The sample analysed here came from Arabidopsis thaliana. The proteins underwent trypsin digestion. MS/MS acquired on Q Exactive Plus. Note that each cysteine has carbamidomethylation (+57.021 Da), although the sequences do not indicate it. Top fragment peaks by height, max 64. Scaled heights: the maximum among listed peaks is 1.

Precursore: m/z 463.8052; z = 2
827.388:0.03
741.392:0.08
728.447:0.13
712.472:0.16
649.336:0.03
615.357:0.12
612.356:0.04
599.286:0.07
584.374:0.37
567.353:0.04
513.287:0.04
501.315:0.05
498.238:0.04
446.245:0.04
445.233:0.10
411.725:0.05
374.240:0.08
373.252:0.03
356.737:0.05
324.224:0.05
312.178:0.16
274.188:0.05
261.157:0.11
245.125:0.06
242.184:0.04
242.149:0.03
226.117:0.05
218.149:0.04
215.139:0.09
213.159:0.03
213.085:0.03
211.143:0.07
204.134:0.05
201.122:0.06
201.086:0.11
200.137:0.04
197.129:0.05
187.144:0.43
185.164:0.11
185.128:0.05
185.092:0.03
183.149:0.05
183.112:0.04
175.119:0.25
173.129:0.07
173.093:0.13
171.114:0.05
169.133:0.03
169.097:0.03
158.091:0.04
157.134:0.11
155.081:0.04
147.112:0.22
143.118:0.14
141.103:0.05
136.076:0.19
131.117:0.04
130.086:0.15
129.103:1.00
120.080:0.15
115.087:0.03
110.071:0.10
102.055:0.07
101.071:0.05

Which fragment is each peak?
y1-H2O 129.103
y1-NH3 130.086
y1 147.112
a2 187.144
b2-H2O 197.129
b2 215.139
y2 261.157
y6 2+ 356.737
y3 374.240
y5-NH3 567.353
y5 584.374
y6 712.472

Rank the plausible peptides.
TLKPILNK
Estimated confidence: 0.99

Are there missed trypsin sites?
Missed sites: 0.

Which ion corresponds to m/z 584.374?
That's y5 at m/z 584.374, in other words the last 5 residues (PILNK), charge 1+.

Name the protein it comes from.
NADPH-dependent thioredoxin reductase 3 (NTRC, O22229), residues 459 to 466; the same sequence is also encoded elsewhere (other genes: 2).